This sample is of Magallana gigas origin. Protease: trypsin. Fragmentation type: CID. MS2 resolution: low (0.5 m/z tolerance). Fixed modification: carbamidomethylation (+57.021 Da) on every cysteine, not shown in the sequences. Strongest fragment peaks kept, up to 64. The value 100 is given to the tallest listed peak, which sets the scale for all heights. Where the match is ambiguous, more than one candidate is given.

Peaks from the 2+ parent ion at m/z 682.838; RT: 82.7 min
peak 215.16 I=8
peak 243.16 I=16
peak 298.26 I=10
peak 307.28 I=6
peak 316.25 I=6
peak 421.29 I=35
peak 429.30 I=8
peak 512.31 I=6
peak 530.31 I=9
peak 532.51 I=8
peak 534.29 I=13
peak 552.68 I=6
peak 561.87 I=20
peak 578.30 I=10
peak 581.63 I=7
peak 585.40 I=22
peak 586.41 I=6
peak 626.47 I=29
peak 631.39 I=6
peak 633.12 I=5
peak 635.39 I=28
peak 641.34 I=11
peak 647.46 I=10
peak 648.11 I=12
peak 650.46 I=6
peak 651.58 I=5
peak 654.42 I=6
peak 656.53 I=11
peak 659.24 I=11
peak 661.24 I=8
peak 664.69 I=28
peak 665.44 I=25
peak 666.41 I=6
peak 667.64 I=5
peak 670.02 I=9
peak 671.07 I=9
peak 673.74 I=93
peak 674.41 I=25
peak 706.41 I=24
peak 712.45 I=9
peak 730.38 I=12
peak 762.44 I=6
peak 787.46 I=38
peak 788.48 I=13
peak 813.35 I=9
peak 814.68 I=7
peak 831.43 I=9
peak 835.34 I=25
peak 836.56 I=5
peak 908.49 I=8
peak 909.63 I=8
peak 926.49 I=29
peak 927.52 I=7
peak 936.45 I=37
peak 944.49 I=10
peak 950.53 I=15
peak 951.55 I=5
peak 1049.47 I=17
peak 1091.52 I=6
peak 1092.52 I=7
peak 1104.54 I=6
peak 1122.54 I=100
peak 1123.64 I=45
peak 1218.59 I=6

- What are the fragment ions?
  298.26 = b3-H2O; 307.28 = y2; 316.25 = b3; 421.29 = y3; 429.30 = b4; 512.31 = b5-H2O; 530.31 = b5; 534.29 = y4; 631.39 = a6; 635.39 = y5; 641.34 = b6-H2O; 659.24 = b6; 673.74 = p-H2O(2+); 706.41 = y6; 712.45 = b7-H2O; 730.38 = b7; 813.35 = b8-H2O; 831.43 = b8; 835.34 = y7; 926.49 = b9-H2O; 927.52 = b9-H2O M+1; 936.45 = y8; 944.49 = b9; 1049.47 = y9; 1218.59 = b11

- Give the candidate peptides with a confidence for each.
  - DSILTEATINCK [99%]

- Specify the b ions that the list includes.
  b3, b4, b5, b6, b7, b8, b9 and b11.

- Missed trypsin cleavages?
  No missed sites.